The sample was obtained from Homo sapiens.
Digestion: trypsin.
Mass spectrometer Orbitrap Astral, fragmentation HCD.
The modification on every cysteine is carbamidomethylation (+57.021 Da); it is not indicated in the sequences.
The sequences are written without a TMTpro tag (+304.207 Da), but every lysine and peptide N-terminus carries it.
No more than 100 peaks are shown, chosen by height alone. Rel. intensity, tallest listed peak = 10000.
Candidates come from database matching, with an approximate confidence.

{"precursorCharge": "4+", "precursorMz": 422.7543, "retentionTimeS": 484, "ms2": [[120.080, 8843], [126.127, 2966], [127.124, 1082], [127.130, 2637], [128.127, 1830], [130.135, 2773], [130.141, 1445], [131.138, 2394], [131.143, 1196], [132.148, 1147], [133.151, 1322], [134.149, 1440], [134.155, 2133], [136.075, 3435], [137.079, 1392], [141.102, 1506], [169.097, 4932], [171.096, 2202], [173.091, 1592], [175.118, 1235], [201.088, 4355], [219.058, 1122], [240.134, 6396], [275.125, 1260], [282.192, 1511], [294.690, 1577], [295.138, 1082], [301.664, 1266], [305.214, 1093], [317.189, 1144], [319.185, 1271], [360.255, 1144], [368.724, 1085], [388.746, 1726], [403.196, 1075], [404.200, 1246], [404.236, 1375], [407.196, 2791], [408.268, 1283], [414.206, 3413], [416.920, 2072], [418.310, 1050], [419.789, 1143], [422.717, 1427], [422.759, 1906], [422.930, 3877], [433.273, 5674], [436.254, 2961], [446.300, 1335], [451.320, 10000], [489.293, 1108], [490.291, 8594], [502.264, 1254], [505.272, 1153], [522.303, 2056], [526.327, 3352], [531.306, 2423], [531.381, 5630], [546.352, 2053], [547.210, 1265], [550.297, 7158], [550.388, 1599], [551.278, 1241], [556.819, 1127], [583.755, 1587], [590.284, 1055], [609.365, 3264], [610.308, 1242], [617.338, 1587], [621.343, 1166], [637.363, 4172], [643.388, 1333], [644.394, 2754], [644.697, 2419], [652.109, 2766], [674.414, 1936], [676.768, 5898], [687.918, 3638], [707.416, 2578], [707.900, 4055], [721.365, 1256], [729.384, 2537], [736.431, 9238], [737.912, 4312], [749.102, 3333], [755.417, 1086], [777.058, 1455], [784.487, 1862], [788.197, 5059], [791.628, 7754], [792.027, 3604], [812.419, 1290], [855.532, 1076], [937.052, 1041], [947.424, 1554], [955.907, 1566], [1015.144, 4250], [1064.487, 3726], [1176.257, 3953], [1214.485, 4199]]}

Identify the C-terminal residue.
K = lysine.

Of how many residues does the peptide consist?
The peptide is 10 residues long.

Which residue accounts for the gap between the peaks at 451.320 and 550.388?
Peak-to-peak difference 99.068; matches valine (V), residue mass 99.068.

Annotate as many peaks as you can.
120.080 imm. F, 126.127 tag reporter, 127.124 tag reporter, 127.130 tag reporter, 128.127 tag reporter, 130.135 tag reporter, 130.141 tag reporter, 131.138 tag reporter, 131.143 tag reporter, 132.148 tag reporter, 133.151 tag reporter, 134.149 tag reporter, 134.155 tag reporter, 136.075 imm. Y, 240.134 internal-PAA, 305.214 whole tag, 403.196 internal-PAAY, 422.759 parent^4+, 433.273 b1, 451.320 y1, 490.291 b2, 502.264 internal-PAAYV, 526.327 y7^2+, 550.388 y2, 609.365 a3, 637.363 b3, 736.431 b4, 784.487 y4, 855.532 y5

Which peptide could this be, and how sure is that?
QGFVPAAYVK
Confidence: 0.99

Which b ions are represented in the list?
b1, b2, b3 and b4.

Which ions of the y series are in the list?
y1, y2, y4, y5 and y7.

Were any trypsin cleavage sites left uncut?
No missed cleavages.